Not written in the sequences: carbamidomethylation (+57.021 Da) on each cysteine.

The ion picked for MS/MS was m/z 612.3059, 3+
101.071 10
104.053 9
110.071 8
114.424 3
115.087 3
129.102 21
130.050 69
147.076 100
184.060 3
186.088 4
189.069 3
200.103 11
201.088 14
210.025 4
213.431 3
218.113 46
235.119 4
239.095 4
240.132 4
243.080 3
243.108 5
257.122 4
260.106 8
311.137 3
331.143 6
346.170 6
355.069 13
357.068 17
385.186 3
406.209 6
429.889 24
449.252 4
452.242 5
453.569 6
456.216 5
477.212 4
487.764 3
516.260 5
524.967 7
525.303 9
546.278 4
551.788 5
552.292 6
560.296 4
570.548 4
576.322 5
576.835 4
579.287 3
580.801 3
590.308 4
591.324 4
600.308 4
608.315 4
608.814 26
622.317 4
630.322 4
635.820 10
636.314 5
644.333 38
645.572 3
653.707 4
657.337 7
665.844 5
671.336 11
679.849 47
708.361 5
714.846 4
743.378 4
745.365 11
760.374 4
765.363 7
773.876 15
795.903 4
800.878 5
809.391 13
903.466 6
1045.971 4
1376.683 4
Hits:
#1 KNPHVQQAAQNAAMGAAQ: 99%
Formula: C75H123N27O25S | Monoisotopic mass: 1833.8904 Da | Precursor mass error: +3.0 ppm | Bond coverage: 11 of 17 | Protein match: Secretory carrier-associated membrane protein 5 (SCAMP5, Q8TAC9) | Protein positions: 196-213 | Observed mass: 1833.896 Da | Residues whose order the peaks leave open: K1-V5, Q6-A8
Explained peaks:
y(1)	147.076
y(2)	218.113
y(4)	346.170
y(5)	477.212
b(5)	576.322
b(8)	903.466
b(8)++	452.242
b(9)++	487.764
b(10)++	551.788
b(11)++	608.814
b(12)++	644.333
b(13)++	679.849
b(14)++	745.365
b(15)++	773.876
b(16)++	809.391
y(1)-NH3	130.050
y(2)-H2O	200.103
y(2)-NH3	201.088
b(11)-NH3++	600.308
b(12)-NH3++	635.820
b(13)-NH3++	671.336
b(15)-NH3++	765.363
b(16)-NH3++	800.878
internal NA	186.088
internal MG	189.069
internal PH	235.119
internal QN	243.108
internal QQ	257.122
internal AMG	260.106
internal AAMG	331.143
immonium Q	101.071
immonium M	104.053
immonium H	110.071
b(10)++ M+1	552.292

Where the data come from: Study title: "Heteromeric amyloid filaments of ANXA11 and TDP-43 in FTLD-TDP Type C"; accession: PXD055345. The sample was taken from Homo sapiens. Proteolysis was carried out with chymotrypsin. The mass spectrometer used was Q Exactive Plus, with HCD as the fragmentation method.